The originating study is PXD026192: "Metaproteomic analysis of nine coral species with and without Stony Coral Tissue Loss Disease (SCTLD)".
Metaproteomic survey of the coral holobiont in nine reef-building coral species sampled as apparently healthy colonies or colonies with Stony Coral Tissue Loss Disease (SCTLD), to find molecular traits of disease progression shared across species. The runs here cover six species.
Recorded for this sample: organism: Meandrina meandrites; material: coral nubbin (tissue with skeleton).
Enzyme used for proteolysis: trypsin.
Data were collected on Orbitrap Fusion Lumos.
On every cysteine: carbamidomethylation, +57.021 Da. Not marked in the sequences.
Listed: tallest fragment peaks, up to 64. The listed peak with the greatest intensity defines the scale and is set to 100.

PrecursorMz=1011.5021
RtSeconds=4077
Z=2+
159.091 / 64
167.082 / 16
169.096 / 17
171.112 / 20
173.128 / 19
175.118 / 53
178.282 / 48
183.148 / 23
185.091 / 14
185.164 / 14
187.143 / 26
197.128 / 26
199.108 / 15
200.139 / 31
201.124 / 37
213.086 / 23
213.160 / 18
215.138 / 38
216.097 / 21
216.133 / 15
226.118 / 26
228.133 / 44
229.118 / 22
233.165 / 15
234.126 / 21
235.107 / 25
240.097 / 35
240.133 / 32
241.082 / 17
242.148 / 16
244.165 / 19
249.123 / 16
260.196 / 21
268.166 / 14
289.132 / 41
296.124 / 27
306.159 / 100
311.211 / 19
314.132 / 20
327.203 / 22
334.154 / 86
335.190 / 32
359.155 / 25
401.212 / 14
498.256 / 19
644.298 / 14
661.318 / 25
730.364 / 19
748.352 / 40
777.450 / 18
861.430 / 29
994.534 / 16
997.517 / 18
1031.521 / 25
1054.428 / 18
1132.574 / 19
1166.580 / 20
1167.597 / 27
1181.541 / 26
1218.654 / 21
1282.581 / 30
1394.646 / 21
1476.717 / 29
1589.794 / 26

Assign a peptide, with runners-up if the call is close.
WFVLDDNTGLLSYYTSK
Conf.: 0.99

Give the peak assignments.
335.190 y3 | 498.256 y4 | 661.318 y5 | 748.352 y6 | 861.430 y7 | 1031.521 y9 | 1132.574 y10 | 1589.794 y14 | 334.154 b2 | 216.133 y2-H2O | 644.298 y5-NH3 | 306.159 a2 | 159.091 Imm-W

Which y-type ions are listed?
y3, y4, y5, y6, y7, y9, y10 and y14.